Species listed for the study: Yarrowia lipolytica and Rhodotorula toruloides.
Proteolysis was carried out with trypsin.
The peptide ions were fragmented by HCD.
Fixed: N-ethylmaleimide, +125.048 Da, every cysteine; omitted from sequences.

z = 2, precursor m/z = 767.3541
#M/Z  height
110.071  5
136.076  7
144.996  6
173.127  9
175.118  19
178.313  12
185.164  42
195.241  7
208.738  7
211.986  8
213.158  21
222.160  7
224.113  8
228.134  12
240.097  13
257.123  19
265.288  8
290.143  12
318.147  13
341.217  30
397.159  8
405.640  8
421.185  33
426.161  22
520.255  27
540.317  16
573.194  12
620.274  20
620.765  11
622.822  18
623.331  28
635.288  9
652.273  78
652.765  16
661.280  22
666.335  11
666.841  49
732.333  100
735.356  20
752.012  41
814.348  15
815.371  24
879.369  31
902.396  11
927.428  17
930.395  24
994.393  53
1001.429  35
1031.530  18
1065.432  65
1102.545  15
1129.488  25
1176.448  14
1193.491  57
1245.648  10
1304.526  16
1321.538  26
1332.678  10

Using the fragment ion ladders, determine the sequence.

Precursor m/z 767.3541, charge 2+, neutral mass 1532.694 Da.

y ladder from the C-terminus, baseline water + proton = 19.018:
y1 175.118: +156.100 = R
y2 290.143: +115.025 = D
y3 421.185: +131.042 = M
y4 520.255: +99.070 = V
y5 635.288: +115.033 = D
y6 732.333: +97.045 = P
y7 879.369: +147.036 = M(+15.99)
y8 994.393: +115.024 = D
y9 1065.432: +71.039 = A
y10 1193.491: +128.059 = Q
y11 1321.538: +128.047 = Q
Spacing between the final y ion and MH+: 212.16 = perhaps L/I + V (order unknown)

The b ladder begins at 1.007 (a proton) and is read from the N-terminus:
b2 213.158: +212.151 = perhaps L/I + V (order unknown)
b3 341.217: +128.059 = Q
b5 540.317: +199.100 = perhaps A + Q (order unknown)

Together the steps give (212.151 Da)QQADM(+15.99)PDVMDR, with each open stretch written as its mass.

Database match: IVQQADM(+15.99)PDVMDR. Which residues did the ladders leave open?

212.151 = IV (calculated 212.152)
The whole peptide comes to 1532.696 Da, against 1532.694 measured.

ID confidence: 0.99
Ion assignments:
175.118 → y1+
185.164 → a2+
213.158 → b2+
228.134 → internal-VQ
257.123 → internal-QQ
290.143 → y2+
341.217 → b3+
421.185 → y3+
520.255 → y4+
540.317 → b5+
635.288 → y5+
652.273 → y11-H2O++
652.765 → y11-NH3++
661.280 → y11++
732.333 → y6+
735.356 → p-CH4SO++
815.371 → y7-CH4SO+
879.369 → y7+
930.395 → y8-CH4SO+
994.393 → y8+
1001.429 → y9-CH4SO+
1065.432 → y9+
1129.488 → y10-CH4SO+
1176.448 → y10-NH3+
1193.491 → y10+
1304.526 → y11-NH3+
1321.538 → y11+